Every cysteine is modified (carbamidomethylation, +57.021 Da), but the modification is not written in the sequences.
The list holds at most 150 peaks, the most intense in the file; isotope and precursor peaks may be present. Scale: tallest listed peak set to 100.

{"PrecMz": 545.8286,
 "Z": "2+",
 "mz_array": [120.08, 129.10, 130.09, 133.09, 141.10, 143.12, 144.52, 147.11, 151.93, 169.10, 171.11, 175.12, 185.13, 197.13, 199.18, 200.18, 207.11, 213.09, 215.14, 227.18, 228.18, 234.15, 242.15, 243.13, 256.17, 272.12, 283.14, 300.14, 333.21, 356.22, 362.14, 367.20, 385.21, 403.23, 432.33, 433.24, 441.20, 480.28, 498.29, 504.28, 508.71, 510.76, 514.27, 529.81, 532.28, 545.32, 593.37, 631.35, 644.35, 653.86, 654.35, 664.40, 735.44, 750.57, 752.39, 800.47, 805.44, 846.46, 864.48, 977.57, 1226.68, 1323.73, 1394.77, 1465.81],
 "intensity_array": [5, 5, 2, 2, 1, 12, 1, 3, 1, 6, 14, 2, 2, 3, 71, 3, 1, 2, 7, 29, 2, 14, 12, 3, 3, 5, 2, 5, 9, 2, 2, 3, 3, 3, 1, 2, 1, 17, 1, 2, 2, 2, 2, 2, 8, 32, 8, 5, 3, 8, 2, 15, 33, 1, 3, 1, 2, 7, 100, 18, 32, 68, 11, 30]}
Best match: LLEAALFVSK - very high
Molecular formula: C52H87N11O14
Error: -0.7 ppm
Intensity explained: 56%
Bonds covered: 9 of 9
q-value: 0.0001
Observed mass: 1089.643 Da
Residues whose order the peaks leave open: none
Peak annotations: 120.08 immonium F, 129.10 y1-18, 130.09 y1-17, 147.11 y1, 185.13 int(AL), 199.18 a2, 200.18 a2 isotope, 215.14 int(LE-28), 227.18 b2, 228.18 b2 isotope, 234.15 y2, 243.13 int(LE), 256.17 int(AAL), 272.12 int(EAA), 333.21 y3, 356.22 b3, 385.21 int(LEAA), 403.23 int(AALF), 480.28 y4, 498.29 b5, 593.37 y5, 664.40 y6, 735.44 y7, 846.46 y8-18, 864.48 y8, 977.57 y9

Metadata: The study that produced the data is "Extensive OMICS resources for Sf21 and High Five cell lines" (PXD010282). The study covers Spodoptera frugiperda and Trichoplusia ni. The sample: strain: High Five; material: cells; extract: tryptic peptides, high pH reversed-phase prefractionated; method: MaxQuant Andromeda peak list, HCD FTMS. Peptides were generated by digestion with trypsin. The software merged each recognised isotope cluster into one peak at charge 1.